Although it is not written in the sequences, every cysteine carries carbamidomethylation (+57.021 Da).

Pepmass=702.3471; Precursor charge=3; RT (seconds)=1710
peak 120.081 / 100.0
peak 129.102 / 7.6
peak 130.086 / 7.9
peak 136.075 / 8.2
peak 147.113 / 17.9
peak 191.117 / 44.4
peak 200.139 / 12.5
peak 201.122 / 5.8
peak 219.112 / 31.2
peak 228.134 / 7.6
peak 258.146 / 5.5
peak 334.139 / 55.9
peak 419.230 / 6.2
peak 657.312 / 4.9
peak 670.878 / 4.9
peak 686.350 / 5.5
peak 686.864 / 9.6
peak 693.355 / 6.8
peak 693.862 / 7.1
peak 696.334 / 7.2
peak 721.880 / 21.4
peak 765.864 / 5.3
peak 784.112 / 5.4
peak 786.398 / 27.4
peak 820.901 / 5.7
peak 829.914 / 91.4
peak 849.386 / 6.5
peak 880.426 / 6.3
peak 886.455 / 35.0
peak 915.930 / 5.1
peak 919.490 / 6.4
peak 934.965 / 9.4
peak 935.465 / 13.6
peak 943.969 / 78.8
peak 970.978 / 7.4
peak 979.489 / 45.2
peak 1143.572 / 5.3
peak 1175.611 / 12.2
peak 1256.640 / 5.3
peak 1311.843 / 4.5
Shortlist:
1) FADLSEAANRN[Deamidated]NDALRQAK (outside chance, 35%)
2) FADLSEAAN[Deamidated]RNNDALRQAK (outside chance, 25%)
3) FADLSEAANRNN[Deamidated]DALRQAK (outside chance, 20%)
4) FADLSEAANRNNDALRQ[Deamidated]AK (outside chance, 15%)
Protein match: Vimentin (VIM, P08670) | Protein's organism: Homo sapiens | Measured neutral mass: 2104.019 Da
Fragment ions (first sequence): imm(F) (120.081); y1-H2O (129.102); y1-NH3 (130.086); y1 (147.113); a2 (191.117); y2-H2O (200.139); y2-NH3 (201.122); b2 (219.112); b3 (334.139); y13++ (721.880); y14++ (786.398); y15-H2O++ (820.901); y15++ (829.914); b16++ (880.426); y16++ (886.455); y17-H2O++ (934.965); y17-H2O++ isotope (935.465); y17++ (943.969); y18++ (979.489)

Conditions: Sample: Homo sapiens. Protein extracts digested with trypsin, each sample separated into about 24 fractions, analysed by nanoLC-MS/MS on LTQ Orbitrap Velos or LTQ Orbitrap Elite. For digestion, trypsin was used. Tandem mass spectra were obtained by HCD.